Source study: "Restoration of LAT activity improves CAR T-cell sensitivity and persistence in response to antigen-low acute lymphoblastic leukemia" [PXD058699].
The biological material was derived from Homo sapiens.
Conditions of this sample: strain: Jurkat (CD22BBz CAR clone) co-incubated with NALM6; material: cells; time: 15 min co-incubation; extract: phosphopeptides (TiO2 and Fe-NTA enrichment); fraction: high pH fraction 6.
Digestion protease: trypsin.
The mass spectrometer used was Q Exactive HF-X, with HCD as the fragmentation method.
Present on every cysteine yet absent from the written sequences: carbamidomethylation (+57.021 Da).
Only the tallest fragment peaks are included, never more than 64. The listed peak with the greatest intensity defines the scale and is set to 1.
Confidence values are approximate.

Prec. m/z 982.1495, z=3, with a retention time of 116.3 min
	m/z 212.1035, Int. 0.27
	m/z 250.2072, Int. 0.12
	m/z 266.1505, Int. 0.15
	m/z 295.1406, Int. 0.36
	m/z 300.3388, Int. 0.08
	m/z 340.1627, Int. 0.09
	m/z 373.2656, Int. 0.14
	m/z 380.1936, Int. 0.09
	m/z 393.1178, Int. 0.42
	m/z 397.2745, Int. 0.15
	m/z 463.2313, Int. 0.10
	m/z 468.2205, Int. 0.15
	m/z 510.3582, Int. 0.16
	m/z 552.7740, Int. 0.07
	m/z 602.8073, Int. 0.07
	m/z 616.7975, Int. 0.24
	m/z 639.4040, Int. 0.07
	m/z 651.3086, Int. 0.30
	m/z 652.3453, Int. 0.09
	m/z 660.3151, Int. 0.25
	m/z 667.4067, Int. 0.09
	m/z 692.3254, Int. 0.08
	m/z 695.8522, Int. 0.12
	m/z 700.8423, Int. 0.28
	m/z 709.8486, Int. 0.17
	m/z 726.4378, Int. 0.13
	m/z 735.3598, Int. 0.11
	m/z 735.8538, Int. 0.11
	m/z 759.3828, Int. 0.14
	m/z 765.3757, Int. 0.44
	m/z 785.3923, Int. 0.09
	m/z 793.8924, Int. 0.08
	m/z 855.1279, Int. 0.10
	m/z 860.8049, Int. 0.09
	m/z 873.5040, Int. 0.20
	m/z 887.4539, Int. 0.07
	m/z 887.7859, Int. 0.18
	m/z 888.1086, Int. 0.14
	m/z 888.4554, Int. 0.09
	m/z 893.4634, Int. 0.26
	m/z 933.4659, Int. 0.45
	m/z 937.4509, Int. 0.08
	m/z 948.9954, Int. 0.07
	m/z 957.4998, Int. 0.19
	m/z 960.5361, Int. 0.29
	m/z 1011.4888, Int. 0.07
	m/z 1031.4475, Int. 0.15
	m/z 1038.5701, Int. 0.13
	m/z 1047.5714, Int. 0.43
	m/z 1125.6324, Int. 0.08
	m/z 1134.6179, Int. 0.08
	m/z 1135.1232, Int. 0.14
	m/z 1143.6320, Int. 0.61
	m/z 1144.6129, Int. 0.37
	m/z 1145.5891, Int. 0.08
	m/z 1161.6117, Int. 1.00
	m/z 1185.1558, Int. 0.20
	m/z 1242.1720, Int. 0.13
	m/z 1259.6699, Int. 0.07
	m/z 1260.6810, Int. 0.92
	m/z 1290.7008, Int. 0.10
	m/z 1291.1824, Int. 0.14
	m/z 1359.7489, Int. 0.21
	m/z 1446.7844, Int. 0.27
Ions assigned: 212.10 -> PN internal, 250.21 -> y2, 266.15 -> b3-H3PO4, 340.16 -> PNQ internal, 373.27 -> PLR(+6) internal, 380.19 -> b4-H3PO4, 393.12 -> PNT(ph) internal, 397.27 -> y3, 468.22 -> PNQQ internal, 510.36 -> y4, 639.40 -> y5, 700.84 -> b12-H3PO4++, 726.44 -> y6, 765.38 -> PNT(ph)PLR(+6) internal, 793.89 -> b14-H3PO4++, 873.50 -> y7, 893.46 -> y23+++, 933.47 -> b8-H3PO4, 949.00 -> y17-NH3++, 957.50 -> y17++, 960.54 -> y8, 1031.45 -> b8, 1038.57 -> y18++, 1047.57 -> y9, 1134.62 -> y20-H2O++, 1135.12 -> y20-NH3++, 1143.63 -> y20++, 1161.61 -> y10, 1185.16 -> y21-H3PO4++, 1242.17 -> y22-H3PO4++, 1260.68 -> y11, 1290.70 -> y23-H3PO4++, 1359.75 -> y12, 1446.78 -> y13
Leading candidate: S(ph)VPNT(ph)PLR(+6)PNQQSVVNSSFSELFVK(+4), probability 0.99
PTMs: phosphorylation on S1, phosphorylation on T5, a heavy SILAC label on R8 and a SILAC label on K25
Chemical formula: C117[13C]6H194[2H]4N34O45P2
Precursor mass error: +3.0 ppm
Cleavages seen: 16 of 24
Protein: Thyroid receptor-interacting protein 11 (TRIP11, Q15643)
Position in protein: 1842-1866
Species: Homo sapiens
Precursor neutral mass: 2943.427 Da
Residues the ladder does not order: S1-V2, P3-T5, P6-L7, P9-Q12, V24-K25